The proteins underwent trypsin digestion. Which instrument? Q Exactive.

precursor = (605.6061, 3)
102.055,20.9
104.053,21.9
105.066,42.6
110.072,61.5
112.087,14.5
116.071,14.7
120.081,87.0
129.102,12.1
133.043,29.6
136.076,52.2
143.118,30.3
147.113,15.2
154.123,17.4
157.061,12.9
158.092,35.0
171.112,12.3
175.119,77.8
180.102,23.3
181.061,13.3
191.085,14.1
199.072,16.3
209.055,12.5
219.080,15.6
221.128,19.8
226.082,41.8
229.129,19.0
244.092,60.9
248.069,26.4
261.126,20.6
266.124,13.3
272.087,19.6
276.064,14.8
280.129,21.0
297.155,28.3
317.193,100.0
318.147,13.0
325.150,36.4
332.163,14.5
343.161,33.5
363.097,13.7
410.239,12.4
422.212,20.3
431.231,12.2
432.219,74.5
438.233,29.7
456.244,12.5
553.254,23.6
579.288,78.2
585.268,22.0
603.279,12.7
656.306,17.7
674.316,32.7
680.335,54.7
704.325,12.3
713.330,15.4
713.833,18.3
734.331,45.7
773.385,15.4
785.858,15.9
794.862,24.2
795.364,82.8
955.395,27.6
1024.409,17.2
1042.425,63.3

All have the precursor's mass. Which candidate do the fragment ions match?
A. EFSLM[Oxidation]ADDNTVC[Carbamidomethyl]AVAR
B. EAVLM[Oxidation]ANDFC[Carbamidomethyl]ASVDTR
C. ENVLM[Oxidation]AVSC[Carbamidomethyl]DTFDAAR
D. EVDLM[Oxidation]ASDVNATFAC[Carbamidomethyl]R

Choice C (ENVLM[Oxidation]AVSC[Carbamidomethyl]DTFDAAR). The b and y ion matches total 1 for A, 1 for B, 14 for C and 2 for D.

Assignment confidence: confident, 99%
Ions assigned:
  102.06 a1
  104.05 imm. M
  112.09 imm. R-NH3
  120.08 imm. F
  133.04 imm. C(cam)
  143.12 int AV-CO
  158.09 y1-NH3
  171.11 int AV
  175.12 y1
  191.09 int M[Oxidation]A-CO
  219.08 int M[Oxidation]A
  226.08 b2-H2O
  229.13 y2-NH3
  244.09 b2
  248.07 int SC[Carbamidomethyl]
  261.13 int LM[Oxidation]
  276.06 int C[Carbamidomethyl]D
  317.19 y3
  318.15 int M[Oxidation]AV
  325.15 b3-H2O
  332.16 int LM[Oxidation]A
  343.16 b3
  363.10 int SC[Carbamidomethyl]D
  431.23 int VLM[Oxidation]A
  432.22 y4
  438.23 b4-H2O
  456.24 b4
  579.29 y5
  585.27 b5-H2O
  603.28 b5
  656.31 b6-H2O
  674.32 b6
  680.34 y6
  773.39 b7
  795.36 y7
  955.40 y8
  1024.41 y9-H2O
  1042.43 y9